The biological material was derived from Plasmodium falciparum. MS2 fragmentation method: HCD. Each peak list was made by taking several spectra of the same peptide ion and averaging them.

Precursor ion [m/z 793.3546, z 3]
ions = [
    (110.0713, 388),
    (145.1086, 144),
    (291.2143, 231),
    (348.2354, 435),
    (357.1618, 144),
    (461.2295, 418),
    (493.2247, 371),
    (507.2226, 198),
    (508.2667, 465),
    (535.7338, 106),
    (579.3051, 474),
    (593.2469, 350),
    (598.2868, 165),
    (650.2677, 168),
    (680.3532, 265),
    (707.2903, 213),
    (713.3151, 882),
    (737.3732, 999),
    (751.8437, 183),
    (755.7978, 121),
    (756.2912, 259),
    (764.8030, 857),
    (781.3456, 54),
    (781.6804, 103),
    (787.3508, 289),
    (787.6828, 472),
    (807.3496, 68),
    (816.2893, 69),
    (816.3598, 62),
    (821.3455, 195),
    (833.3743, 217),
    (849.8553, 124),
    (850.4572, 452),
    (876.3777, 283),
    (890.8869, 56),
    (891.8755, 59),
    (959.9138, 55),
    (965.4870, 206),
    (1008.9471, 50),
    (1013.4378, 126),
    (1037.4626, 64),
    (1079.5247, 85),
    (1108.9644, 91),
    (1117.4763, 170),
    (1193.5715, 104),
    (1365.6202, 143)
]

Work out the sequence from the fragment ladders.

The precursor ion at m/z 793.3546 carries charge 3+, so its neutral mass is 2377.042 Da.

The y ions, taken from the C-terminus, build up from water plus a proton (19.018):
y1 291.2143: +272.1965 = K(+144.10)
y2 348.2354: +57.0211 = G
y(n) 508.2667: +160.0313 = a gap (could be C + G, in either order)
y(n) 579.3051: +71.0384 = A
y(n) 680.3532: +101.0481 = T
y(n) 737.3732: +57.0200 = G
y(n) 850.4572: +113.0840 = L/I
y(n) 965.4870: +115.0298 = D
y(n) 1079.5247: +114.0377 = N
y(n) 1193.5715: +114.0468 = N
y(n) 1365.6202: +172.0487 = a gap (could be D + G, in either order)
Gap from the last y ion to MH+: 1012.43 = a gap of unknown composition

b ladder, starting at 1.007 for a proton, read from the N-terminus:
b(n) 461.2295: +460.2222 = a gap of unknown composition
b(n) 598.2868: +137.0573 = H
b(n) 713.3151: +115.0283 = D
b(n) 876.3777: +163.0626 = Y
b(n) 1013.4378: +137.0601 = H

What the steps support is (460.2222 Da)HDYH(172.0487 Da)NNDLGTA(160.0313 Da)GK[iTRAQ4plex]; they leave the rest open. Any L could be I.

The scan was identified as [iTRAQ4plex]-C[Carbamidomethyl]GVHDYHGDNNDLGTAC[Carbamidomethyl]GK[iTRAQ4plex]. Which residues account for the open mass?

460.2222 Da is [iTRAQ4plex]-C[Carbamidomethyl]GV, whose residues add up to 460.223.
172.0487 Da is GD, whose residues add up to 172.048.
160.0313 Da is C[Carbamidomethyl], whose residues add up to 160.031.
Whole peptide: calculated 2377.042 Da, measured 2377.042.

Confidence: almost certain
Annotation: 291.2143 y1; 348.2354 y2; 508.2667 y3; 579.3051 y4; 680.3532 y5; 737.3732 y6; 850.4572 y7; 965.4870 y8; 1079.5247 y9; 1193.5715 y10; 1365.6202 y12; 751.8437 y13++; 833.3743 y14++; 890.8869 y15++; 1008.9471 y17++; 1037.4626 y18++; 461.2295 b3; 598.2868 b4; 713.3151 b5; 357.1618 b5++; 876.3777 b6; 1013.4378 b7; 507.2226 b7++; 535.7338 b8++; 593.2469 b9++; 650.2677 b10++; 707.2903 b11++; 764.8030 b12++; 821.3455 b13++; 849.8553 b14++; 755.7978 b12-H2O++; 756.2912 b12-NH3++; 787.3508 parent-H2O+++; 787.6828 parent-NH3+++; 110.0713 imm(H); 145.1086 tag ion